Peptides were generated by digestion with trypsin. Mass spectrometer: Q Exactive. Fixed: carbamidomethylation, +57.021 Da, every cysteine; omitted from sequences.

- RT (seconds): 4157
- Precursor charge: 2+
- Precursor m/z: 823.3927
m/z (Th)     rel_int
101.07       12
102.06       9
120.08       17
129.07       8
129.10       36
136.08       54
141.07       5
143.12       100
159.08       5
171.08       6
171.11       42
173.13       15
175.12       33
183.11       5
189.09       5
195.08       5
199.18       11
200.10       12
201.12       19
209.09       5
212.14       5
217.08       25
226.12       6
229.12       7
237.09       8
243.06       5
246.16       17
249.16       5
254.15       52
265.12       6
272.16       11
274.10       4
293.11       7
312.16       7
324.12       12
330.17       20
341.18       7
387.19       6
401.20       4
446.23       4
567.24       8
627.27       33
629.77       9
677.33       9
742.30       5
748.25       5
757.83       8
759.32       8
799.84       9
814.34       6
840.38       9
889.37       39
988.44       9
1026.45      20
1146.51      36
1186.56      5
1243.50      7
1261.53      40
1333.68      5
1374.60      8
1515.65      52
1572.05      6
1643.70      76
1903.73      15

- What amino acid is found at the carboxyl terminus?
  Arginine (R)

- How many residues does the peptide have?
  15 residues long.

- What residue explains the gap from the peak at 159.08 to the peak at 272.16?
  The spacing of 113.08 matches leucine or isoleucine (L/I), whose residue mass is 113.08.

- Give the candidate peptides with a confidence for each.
  GTLLDGTVFDSSYDR
How sure: near certain
Alternative assignments: -

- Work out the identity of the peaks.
  175.12,y1
627.27,y5
742.30,y6
889.37,y7
988.44,y8
1146.51,y10
1261.53,y11
1374.60,y12
159.08,b2
272.16,b3
1243.50,y11-H2O
141.07,b2-H2O
254.15,b3-H2O
274.10,DGT internal
120.08,immonium F
136.08,immonium Y

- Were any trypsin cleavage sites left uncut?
  Missed cleavages: none.